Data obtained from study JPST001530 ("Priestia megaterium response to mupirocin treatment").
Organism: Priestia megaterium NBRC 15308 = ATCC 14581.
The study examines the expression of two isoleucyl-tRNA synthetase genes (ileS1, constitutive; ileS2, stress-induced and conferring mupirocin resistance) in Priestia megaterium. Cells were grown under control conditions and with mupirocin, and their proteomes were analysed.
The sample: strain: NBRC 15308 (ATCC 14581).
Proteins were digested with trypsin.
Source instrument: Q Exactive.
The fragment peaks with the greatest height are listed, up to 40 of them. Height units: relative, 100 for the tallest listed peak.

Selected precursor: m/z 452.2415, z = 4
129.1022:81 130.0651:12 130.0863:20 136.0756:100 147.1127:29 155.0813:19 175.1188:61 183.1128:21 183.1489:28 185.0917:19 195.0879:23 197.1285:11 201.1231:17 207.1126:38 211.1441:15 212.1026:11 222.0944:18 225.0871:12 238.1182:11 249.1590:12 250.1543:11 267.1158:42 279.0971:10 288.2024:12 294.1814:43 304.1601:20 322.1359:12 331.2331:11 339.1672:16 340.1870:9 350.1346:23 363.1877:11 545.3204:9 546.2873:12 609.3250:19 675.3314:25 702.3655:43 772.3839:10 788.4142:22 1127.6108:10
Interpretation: AYGHLYASIKPLESEK (60%)
Observed mass: 1804.937 Da
What each peak is: 136.08: imm Y | 129.10: y1-H2O | 702.37: y6 | 207.11: a2 | 147.11: y1 | 130.09: y1-NH3 | 363.19: y3 | 340.19: internal PLE